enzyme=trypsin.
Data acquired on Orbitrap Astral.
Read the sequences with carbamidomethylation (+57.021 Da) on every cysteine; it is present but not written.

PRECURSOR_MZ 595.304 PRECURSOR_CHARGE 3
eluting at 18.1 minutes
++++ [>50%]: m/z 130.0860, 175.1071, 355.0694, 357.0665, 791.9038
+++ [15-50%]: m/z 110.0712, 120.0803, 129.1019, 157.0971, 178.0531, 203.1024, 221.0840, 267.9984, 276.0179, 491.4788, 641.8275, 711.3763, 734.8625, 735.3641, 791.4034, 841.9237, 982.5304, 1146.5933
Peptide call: TTLGEHYGTINAEHLK - 90%
Monoisotopic mass: 1782.8901 Da
Bond coverage: 6 of 15
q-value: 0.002
Observed mass: 1782.890 Da
Order not shown by the fragments: G4-E5, H6-Y7, G8-I10, N11-K16
Explained peaks: imm. H (110.0712) | y1-H2O+ (129.1019) | y1-NH3+ (130.0860) | a2+ (175.1071) | b2+ (203.1024) | y11++ (641.8275) | y6+ (711.3763) | y13++ (734.8625) | y13++ 13C (735.3641) | y14++ (791.4034) | y14++ 13C (791.9038) | y15++ (841.9237) | y9+ (982.5304)